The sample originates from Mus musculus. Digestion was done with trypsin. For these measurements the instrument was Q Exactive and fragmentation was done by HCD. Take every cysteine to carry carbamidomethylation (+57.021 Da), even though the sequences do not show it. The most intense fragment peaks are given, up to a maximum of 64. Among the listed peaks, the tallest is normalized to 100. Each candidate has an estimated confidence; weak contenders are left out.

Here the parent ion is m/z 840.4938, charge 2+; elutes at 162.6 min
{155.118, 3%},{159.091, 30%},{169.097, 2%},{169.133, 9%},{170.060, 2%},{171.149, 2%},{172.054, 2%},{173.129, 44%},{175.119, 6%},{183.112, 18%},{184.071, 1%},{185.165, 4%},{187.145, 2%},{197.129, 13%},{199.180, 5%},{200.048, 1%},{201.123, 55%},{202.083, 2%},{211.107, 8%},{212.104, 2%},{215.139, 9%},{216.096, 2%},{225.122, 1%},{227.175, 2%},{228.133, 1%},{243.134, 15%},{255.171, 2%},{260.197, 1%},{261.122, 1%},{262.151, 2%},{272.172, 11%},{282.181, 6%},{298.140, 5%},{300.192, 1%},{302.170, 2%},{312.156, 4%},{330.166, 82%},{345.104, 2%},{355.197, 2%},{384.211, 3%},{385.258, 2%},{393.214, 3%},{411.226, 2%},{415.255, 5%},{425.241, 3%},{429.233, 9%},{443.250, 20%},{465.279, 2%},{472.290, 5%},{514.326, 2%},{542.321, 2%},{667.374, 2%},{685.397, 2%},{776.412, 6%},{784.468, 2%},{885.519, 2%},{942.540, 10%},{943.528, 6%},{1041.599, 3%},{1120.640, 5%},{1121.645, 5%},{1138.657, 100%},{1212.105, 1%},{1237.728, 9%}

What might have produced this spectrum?
SLEIVPVGTVNVSLPR - 99%

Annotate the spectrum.
1138.657 is y11 | 330.166 is b3 | 201.123 is b2 | 173.129 is a2 | 443.250 is b4 | 183.112 is b2-H2O | 243.134 is internal LE | 197.129 is internal VP | 272.172 is y2 | 942.540 is y9 | 215.139 is internal LE-CO | 169.133 is internal VP-CO | 1237.728 is y12 | 282.181 is internal VSL-H2O | 175.119 is y1 | 415.255 is a4 | 1121.645 is y11-NH3 | 1120.640 is y11-H2O | 472.290 is y4 | 312.156 is b3-H2O | 425.241 is b4-H2O | 1041.599 is y10 | 784.468 is y7 | 885.519 is y8 | 302.170 is a3 | 514.326 is a5 | 685.397 is y6 | 542.321 is b5 | 385.258 is y3 | 355.197 is internal PVGT | 300.192 is internal VSL | 225.122 is internal LE-H2O